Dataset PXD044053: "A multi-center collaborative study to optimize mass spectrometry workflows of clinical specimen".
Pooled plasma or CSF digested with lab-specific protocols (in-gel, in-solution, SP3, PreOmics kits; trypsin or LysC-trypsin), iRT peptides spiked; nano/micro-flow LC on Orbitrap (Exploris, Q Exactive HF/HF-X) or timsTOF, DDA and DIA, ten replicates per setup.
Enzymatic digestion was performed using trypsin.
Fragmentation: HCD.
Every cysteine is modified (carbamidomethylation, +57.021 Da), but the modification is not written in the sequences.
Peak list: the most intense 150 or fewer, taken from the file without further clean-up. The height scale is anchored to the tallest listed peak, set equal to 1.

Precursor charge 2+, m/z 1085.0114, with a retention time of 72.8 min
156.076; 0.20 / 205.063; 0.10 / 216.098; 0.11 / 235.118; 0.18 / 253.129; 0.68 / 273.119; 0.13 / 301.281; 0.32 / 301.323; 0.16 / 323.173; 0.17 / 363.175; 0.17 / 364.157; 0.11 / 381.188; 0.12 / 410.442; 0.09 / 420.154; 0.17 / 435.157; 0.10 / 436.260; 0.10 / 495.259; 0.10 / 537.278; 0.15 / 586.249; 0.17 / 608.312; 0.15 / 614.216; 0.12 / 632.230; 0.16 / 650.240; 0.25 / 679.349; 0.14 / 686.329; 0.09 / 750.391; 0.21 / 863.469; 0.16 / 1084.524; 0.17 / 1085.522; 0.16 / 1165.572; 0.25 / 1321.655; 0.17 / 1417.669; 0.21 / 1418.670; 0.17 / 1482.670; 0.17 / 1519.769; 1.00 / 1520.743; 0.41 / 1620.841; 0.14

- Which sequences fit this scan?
  #1 NTGM[+15.9949]ETPTGVCAALAAAGVQPH: 99%

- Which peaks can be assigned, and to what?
  156.076 -> y1; 253.129 -> y2; 381.188 -> y3; 537.278 -> y5; 608.312 -> y6; 679.349 -> y7; 750.391 -> y8; 863.469 -> y9; 1165.572 -> y12; 1321.655 -> y14; 1519.769 -> y16; 1620.841 -> y17; 216.098 -> b2; 273.119 -> b3; 420.154 -> b4; 650.240 -> b6; 235.118 -> y2-H2O; 363.175 -> y3-H2O; 364.157 -> y3-NH3; 586.249 -> b6-CH4SO; 632.230 -> b6-H2O; 205.063 -> internal GM[+15.9949]; 435.157 -> internal TGM[+15.9949]E

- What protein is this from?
  Monocyte differentiation antigen CD14 (CD14, P08571), residues 231 to 252.